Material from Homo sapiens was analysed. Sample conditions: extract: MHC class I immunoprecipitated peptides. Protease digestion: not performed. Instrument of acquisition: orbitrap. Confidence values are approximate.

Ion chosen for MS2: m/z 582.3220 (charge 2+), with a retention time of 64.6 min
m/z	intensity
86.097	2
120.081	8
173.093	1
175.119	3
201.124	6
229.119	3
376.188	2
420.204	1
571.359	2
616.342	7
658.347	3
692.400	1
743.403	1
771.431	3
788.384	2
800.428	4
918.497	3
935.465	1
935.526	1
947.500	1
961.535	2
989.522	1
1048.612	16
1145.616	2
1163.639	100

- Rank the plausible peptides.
  DIFLVRGGMR
Posterior probability: 99%
Could also be: none close

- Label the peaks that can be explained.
  1163.639,parent
1048.612,y9
120.081,F immonium
201.124,a2
918.497,y8-NH3
771.431,y7-NH3
658.347,y6-NH3
229.119,b2
175.119,y1
86.097,L/I immonium
376.188,b3
961.535,a9
935.526,y8
989.522,b9
420.204,y4

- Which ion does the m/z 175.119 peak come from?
  The identity of the m/z 175.119 peak is y1: the last residue (R), charge 1+.

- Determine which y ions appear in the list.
  y1, y4, y8 and y9.